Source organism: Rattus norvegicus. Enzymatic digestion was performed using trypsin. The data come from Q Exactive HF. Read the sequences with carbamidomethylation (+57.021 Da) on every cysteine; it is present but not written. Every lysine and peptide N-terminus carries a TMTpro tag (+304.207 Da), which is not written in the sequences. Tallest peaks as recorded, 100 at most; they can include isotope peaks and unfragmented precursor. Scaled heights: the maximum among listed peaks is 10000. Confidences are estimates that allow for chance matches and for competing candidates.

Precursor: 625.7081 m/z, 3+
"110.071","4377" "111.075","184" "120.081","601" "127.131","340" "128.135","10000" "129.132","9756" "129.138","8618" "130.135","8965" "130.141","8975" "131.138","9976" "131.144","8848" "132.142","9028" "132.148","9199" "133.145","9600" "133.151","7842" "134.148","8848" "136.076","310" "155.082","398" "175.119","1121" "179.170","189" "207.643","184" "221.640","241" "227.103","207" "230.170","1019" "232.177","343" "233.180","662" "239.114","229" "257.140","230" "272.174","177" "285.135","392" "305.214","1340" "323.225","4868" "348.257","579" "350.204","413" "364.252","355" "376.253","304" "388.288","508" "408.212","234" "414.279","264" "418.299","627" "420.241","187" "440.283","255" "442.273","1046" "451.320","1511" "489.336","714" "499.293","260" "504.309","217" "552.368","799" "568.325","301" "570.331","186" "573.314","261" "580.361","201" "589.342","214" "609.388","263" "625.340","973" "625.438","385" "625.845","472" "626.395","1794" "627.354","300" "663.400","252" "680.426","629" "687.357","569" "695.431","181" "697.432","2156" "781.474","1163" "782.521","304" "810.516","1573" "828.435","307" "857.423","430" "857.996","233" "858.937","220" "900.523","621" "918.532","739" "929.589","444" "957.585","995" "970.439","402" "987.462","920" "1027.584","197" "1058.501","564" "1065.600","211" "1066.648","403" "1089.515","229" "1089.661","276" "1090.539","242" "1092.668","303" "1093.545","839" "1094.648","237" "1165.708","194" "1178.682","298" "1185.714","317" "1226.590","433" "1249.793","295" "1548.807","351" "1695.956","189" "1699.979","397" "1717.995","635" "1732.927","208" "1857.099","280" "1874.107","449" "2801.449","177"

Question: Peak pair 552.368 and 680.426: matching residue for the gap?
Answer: The two peaks differ by 128.058; this matches glutamine (Q), residue mass 128.059.

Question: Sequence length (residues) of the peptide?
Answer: 11 residues.

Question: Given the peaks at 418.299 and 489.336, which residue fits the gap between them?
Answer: The spacing of 71.037 matches alanine (A), whose residue mass is 71.037.

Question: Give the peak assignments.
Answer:
128.135,reporter
131.138,reporter
129.132,reporter
133.145,reporter
132.148,reporter
132.142,reporter
130.141,reporter
130.135,reporter
131.144,reporter
134.148,reporter
129.138,reporter
133.151,reporter
110.071,H immonium
697.432,b4
810.516,b5
451.320,y1
305.214,cleaved tag
781.474,y4
957.585,b6
552.368,y2
918.532,y5
489.336,b2
680.426,y3
418.299,b1
900.523,y5-H2O
120.081,F immonium
929.589,a6
1066.648,a7
127.131,reporter
782.521,a5
1178.682,y7
663.400,y3-NH3
1094.648,b7
589.342,b8-H2O++
1065.600,y6
111.075,H immonium iso1

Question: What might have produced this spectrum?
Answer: LAHALFHTQTK
Estimated confidence: 99%

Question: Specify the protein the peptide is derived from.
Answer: Rab3 GTPase-activating protein non-catalytic subunit (Rab3gap2, Q5U1Z0), residues 1307 to 1317 (shared; other genes: 1).

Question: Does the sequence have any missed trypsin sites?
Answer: Missed sites: 0.

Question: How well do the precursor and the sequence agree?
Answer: Using the theoretical m/z of 625.7081, one obtains an error of +0.1 ppm.